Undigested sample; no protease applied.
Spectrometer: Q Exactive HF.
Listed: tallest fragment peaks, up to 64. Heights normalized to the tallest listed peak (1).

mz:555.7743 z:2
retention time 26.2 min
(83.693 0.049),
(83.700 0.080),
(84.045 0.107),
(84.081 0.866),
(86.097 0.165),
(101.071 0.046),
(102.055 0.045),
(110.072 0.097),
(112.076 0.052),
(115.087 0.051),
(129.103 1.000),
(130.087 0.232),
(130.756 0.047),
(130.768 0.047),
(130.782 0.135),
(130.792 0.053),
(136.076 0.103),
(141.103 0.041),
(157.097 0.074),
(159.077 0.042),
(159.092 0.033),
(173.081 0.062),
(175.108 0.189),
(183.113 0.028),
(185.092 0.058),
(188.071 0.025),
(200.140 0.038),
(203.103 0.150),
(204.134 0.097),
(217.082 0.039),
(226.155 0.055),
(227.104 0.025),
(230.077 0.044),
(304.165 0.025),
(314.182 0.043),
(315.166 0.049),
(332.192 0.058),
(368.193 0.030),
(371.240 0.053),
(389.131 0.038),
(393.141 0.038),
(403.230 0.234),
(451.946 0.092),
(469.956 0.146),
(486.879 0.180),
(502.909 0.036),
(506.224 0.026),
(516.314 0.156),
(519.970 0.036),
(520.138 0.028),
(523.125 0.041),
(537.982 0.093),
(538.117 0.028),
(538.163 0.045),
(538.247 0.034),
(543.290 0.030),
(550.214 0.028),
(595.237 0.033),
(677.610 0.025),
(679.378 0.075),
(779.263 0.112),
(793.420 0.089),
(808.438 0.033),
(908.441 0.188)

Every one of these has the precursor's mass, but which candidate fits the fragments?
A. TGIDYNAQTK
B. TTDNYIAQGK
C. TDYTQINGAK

Option B: TTDNYIAQGK. How many b and y ions match? 1 for A, 9 for B and 1 for C.

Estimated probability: 99%
Interpreted peaks: 204.134 (y2), 332.192 (y3), 403.230 (y4), 516.314 (y5), 679.378 (y6), 793.420 (y7), 908.441 (y8), 203.103 (b2), 595.237 (b5), 129.103 (y1-H2O), 130.087 (y1-NH3), 314.182 (y3-H2O), 315.166 (y3-NH3), 185.092 (b2-H2O), 175.108 (a2), 393.141 (int DNY), 506.224 (int DNYI), 84.045 (imm(Q-NH3)), 84.081 (imm(K-NH3)), 86.097 (imm(L/I)), 101.071 (imm(Q)), 136.076 (imm(Y))